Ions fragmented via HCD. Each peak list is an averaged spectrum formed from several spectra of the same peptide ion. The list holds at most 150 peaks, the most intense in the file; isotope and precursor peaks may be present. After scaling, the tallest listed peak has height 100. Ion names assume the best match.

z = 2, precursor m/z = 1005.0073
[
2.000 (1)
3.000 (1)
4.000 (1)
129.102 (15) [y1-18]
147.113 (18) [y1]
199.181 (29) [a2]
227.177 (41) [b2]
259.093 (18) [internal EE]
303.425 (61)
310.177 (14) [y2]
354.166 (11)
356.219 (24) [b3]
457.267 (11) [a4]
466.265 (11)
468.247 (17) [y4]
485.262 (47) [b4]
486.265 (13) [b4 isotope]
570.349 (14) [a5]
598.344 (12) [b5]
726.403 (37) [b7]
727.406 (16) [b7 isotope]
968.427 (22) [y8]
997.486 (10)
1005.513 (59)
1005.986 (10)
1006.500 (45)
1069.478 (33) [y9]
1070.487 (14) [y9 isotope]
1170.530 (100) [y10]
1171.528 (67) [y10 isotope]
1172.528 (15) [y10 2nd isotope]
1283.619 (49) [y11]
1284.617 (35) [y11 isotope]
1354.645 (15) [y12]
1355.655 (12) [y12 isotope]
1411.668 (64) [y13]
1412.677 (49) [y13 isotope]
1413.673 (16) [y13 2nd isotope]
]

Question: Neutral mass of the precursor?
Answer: M = (m/z − 1.00728) × 2 = 2008.000 Da.

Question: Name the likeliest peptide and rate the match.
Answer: LLEELGAITTDEQQSAYK (0.99)

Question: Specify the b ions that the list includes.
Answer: b2, b3, b4, b5 and b7.

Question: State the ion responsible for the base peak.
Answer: The ion y10 gives the peak at m/z 1170.530; it corresponds to the last 10 residues (TTDEQQSAYK), charge 1+.

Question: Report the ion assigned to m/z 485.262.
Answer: m/z 485.262 is identified as b4, representing the first 4 residues (LLEE), charge 1+.

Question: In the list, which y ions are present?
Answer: y1, y2, y4, y8, y9, y10, y11, y12 and y13.